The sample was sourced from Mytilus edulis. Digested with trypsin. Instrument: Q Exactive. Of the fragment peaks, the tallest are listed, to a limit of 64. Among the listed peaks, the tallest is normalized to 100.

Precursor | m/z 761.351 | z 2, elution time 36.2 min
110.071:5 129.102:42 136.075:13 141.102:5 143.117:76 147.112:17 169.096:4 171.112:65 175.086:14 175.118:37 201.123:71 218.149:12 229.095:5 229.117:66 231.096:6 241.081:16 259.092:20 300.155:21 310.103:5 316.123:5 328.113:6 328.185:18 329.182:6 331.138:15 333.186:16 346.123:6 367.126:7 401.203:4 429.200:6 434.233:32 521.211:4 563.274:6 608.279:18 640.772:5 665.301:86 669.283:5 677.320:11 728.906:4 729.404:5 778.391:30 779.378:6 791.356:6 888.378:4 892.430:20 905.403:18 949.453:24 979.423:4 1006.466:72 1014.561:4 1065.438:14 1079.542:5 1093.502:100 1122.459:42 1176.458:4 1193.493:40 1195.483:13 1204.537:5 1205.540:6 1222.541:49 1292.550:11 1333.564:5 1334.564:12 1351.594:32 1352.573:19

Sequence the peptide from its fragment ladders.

The neutral mass is 1520.687 Da for the 2+ precursor at m/z 761.351.

y series, C-terminal residue first, counted from water plus a proton (19.018):
y1 175.118: +156.100 = R
y3 333.186: +158.068 = maybe A + S, or G + T; order not shown
y4 434.233: +101.047 = T
y ion 608.279: +174.046 = a gap consistent with S + S
y ion 665.301: +57.022 = G
y ion 778.391: +113.090 = L/I
y ion 892.430: +114.039 = N
y ion 949.453: +57.023 = G
y ion 1006.466: +57.013 = G
y ion 1093.502: +87.036 = S
y ion 1222.541: +129.039 = E
y ion 1351.594: +129.053 = E
Taking the last y ion from MH+ leaves 170.10 = maybe A + V, or G + L/I; order not shown

b ions, from the N-terminus, starting at a proton (1.007):
b2 171.112: +170.105 = maybe A + V, or G + L/I; order not shown
b3 300.155: +129.043 = E
b4 429.200: +129.045 = E

Combined: {170.105}EESGGNLG{174.046}T{158.068}R. These steps give only the mass of each gap. Leu and Ile weigh the same, so both are written L.

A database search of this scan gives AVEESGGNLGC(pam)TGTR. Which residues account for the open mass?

170.105 = AV (calculated 170.106)
174.046 = C(pam) (calculated 174.046)
158.068 = GT (calculated 158.069)
Its calculated mass is 1520.689 Da, and the precursor gives 1520.687.

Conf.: very likely, 90%
Fragment matches: 143.117 -> a2+, 171.112 -> b2+, 175.118 -> y1+, 201.123 -> internal-VE-CO, 229.117 -> internal-VE, 231.096 -> internal-EE-CO, 241.081 -> internal-EE-H2O, 259.092 -> internal-EE, 300.155 -> b3+, 316.123 -> internal-SGGN, 328.113 -> internal-EES-H2O, 333.186 -> y3+, 346.123 -> internal-EES, 401.203 -> a4+, 429.200 -> b4+, 434.233 -> y4+, 608.279 -> y5+, 665.301 -> y6+, 778.391 -> y7+, 892.430 -> y8+, 949.453 -> y9+, 1006.466 -> y10+, 1093.502 -> y11+, 1204.537 -> y12-H2O+, 1205.540 -> y12-H2O+ 13C, 1222.541 -> y12+, 1333.564 -> y13-H2O+, 1334.564 -> y13-NH3+, 1351.594 -> y13+